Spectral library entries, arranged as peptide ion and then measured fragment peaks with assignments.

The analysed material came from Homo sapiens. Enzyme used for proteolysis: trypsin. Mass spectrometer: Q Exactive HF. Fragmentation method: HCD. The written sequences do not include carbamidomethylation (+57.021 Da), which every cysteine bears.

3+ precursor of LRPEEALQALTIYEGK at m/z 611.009
129.103 107 y1-H2O
136.077 138 imm Y
143.119 177
147.113 69 y1
169.134 53
175.120 72 b3-H2O++
187.146 104
197.130 160
204.137 120 y2
213.088 62
215.141 81
219.177 119
226.118 62
242.150 84
254.152 139
282.145 85
286.140 70
299.172 75
302.151 999
310.217 65
315.167 57 y3-H2O
333.181 64 y3
348.691 63 b6++
355.072 72
356.070 97
399.224 122
405.230 66 b7++
410.205 154
415.238 61
462.257 67
469.264 67 b8++
496.242 209 y4
497.256 60
503.322 154
505.310 130
512.301 93
547.308 62
557.280 64
609.326 108 y5
614.406 69
625.332 125 b5
660.388 63
666.386 279
668.369 68 y12++
685.443 133
696.372 489 b6
702.337 52
710.376 228 y6
781.458 89 a7
784.506 72
809.459 210 b7
810.449 93
813.455 306
823.462 133 y7
824.453 67
894.499 152 y8
912.557 53
924.493 107
937.512 113 b8
1005.520 56 y9-NH3
1006.531 68 y9-NH3 M+1
1008.549 108 b9
1009.589 156
1010.612 57
Confidence: almost certain